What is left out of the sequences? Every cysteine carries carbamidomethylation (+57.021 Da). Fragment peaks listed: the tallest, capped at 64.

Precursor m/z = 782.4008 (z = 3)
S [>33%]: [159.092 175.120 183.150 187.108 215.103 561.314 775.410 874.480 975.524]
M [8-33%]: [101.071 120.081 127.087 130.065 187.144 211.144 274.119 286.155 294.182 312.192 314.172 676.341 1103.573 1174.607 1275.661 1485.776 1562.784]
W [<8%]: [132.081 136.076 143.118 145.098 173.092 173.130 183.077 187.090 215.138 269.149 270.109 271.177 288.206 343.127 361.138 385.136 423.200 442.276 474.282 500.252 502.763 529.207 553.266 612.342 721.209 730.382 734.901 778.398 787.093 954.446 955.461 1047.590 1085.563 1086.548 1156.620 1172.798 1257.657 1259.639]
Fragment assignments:
y1 +R 175.120
y2 +L 288.206
y3 +W 474.282
y4 +S 561.314
y5 +D 676.341
y6 +V 775.410
y7 +V 874.480
y8 +T 975.524
y9 +Q 1103.573
y10 +A 1174.607
y11 +T 1275.661
b2 +DV 215.103
b3 +V 314.172
b4 +W 500.252
y2-17 271.177
y9-18 1085.563
y9-17 1086.548
y10-18 1156.620
y11-18 1257.657
y13-17^2 734.901
a2 187.108
internal TA-28 145.098
internal TA 173.092
internal PI-28 183.150
internal IT-28 187.144
internal PI 211.144
internal IT 215.138
internal WS 274.119
internal VW 286.155
internal TPI-18 294.182
internal TPI 312.192
internal SDGT 361.138
imm. Q 101.071
imm. W 159.092
Peptide: DVVWSDGTPITAQTVVDSWLR
Confidence: 0.99
Molecular formula: C105H161N27O34; Calculated mass: 2344.1699 Da; Precursor mass error: +4.5 ppm; Explained intensity: 81%; Backbone bonds with an ion: 14 of 20; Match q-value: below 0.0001; Measured neutral mass: 2344.181 Da; Stretches of unproven order: D1-V2, S5-I10

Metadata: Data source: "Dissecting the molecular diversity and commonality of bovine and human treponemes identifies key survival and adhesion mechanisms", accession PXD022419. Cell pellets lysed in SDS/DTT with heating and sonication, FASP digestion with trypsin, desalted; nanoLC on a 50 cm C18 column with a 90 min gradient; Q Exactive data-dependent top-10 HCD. Conditions of this sample: material: cell pellet. Proteins were subjected to digestion with trypsin. Mass spectrometer: Q Exactive.